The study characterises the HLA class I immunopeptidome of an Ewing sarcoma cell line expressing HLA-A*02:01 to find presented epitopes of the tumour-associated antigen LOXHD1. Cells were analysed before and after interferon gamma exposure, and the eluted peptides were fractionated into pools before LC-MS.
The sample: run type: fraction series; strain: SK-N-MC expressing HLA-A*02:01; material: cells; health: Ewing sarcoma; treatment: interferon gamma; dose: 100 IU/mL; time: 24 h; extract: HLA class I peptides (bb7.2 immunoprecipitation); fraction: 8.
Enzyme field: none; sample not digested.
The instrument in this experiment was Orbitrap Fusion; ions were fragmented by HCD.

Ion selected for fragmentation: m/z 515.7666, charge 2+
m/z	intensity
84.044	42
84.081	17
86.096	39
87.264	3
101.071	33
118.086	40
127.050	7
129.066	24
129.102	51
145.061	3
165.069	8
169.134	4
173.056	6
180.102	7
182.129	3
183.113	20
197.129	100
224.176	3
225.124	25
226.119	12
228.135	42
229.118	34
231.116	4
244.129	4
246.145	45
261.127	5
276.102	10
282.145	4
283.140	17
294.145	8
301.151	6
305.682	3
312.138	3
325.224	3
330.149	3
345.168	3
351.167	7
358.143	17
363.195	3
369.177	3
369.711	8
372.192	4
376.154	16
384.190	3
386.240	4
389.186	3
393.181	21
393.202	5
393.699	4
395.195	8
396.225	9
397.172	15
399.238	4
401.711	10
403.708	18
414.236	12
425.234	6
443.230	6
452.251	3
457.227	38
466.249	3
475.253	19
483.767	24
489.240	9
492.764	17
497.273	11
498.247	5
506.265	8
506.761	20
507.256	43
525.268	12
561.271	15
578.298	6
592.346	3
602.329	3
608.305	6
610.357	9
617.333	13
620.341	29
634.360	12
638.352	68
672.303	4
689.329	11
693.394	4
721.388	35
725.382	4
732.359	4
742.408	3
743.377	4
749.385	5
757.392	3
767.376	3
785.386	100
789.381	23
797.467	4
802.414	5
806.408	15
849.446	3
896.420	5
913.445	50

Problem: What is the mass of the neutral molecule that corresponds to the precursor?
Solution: Take the m/z, subtract 1.00728, multiply what remains by 2, and you get 1029.519 Da.

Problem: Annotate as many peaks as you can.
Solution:
| m/z | ion |
|---|---|
| 118.09 | y1 +V |
| 246.15 | y2 +Q |
| 393.18 | y3 +M[Oxidation] |
| 506.27 | y4 +I |
| 634.36 | y5 +K |
| 749.39 | y6 +D |
| 806.41 | y7 +G |
| 403.71 | y7²⁺ |
| 225.12 | b2 +[Gln->pyro-Glu]-QI |
| 282.15 | b3 +G |
| 397.17 | b4 +D |
| 525.27 | b5 +K |
| 638.35 | b6 +I |
| 785.39 | b7 +M[Oxidation] |
| 913.45 | b8 +Q |
| 457.23 | b8²⁺ |
| 228.14 | y2-H2O |
| 229.12 | y2-NH3 |
| 376.15 | y3-NH3 |
| 489.24 | y4-NH3 |
| 617.33 | y5-NH3 |
| 732.36 | y6-NH3 |
| 742.41 | y7-CH4SO |
| 789.38 | y7-NH3 |
| 395.20 | y7-NH3²⁺ |
| 620.34 | b6-H2O |
| 721.39 | b7-CH4SO |
| 767.38 | b7-H2O |
| 384.19 | b7-H2O²⁺ |
| 849.45 | b8-CH4SO |
| 896.42 | b8-NH3 |
| 84.04 | a1 |
| 197.13 | a2 |
| 369.18 | a4 |
| 497.27 | a5 |
| 610.36 | a6 |
| 757.39 | a7 |
| 483.77 | precursor-CH4SO²⁺ |
| 506.76 | precursor-H2O²⁺ |
| 507.26 | precursor-NH3²⁺ |
| 145.06 | int. GD-CO |
| 173.06 | int. GD |
| 244.13 | int. DK |
| 261.13 | int. IM[Oxidation] |
| 276.10 | int. M[Oxidation]Q |
| 301.15 | int. GDK |
| 389.19 | int. IM[Oxidation]Q |
| 414.24 | int. IGDK |
| 84.08 | imm. K-NH3 |
| 86.10 | imm. L/I |
| 101.07 | imm. Q |

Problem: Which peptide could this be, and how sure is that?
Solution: [Gln->pyro-Glu]-QIGDKIM[Oxidation]QV
Probability correct: 0.99